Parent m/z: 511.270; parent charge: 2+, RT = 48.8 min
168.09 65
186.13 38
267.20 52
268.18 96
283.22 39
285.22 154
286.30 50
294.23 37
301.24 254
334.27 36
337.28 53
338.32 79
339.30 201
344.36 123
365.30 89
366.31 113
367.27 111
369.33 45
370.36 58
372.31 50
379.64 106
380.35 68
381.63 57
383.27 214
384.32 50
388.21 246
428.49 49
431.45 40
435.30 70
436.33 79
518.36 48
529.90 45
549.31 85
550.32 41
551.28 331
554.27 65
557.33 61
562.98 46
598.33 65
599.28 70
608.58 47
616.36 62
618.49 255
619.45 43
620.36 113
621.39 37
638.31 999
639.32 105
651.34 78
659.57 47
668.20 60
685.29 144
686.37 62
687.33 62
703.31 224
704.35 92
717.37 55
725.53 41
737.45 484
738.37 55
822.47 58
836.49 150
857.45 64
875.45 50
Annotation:
| m/z | ion |
|---|---|
| 168.09 | b(2)-H2O |
| 267.20 | b(3)-H2O |
| 268.18 | b(3)-NH3 |
| 283.22 | y(3)-H2O |
| 285.22 | b(3) |
| 301.24 | y(3) |
| 366.31 | b(4)-H2O |
| 388.21 | y(4) |
| 551.28 | y(5) |
| 616.36 | b(6)-H2O |
| 620.36 | y(6)-H2O |
| 638.31 | y(6) |
| 639.32 | y(6)+i |
| 703.31 | b(7)-H2O |
| 737.45 | y(7) |
| 738.37 | y(7)+i |
| 836.49 | y(8) |
| 857.45 | b(9)-H2O |
Call: QGVVSYSPGK
Probability correct: 99%
Next best: n/a
PTMs: none; Chemical formula: C45H72N12O15; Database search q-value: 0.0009; Stretches of unproven order: Q1-G2, P8-K10

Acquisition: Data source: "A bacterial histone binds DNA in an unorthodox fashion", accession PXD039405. Sample details: organism: Bdellovibrio bacteriovorus; material: cells; extract: sucrose gradient top fraction (soluble cytosolic proteins); method: LTQ Orbitrap Velos, CID, 120 min stepped gradient. Enzymatic digestion was performed using trypsin. The method of fragmentation was CID. Fragment m/z values are accurate only to about 0.5.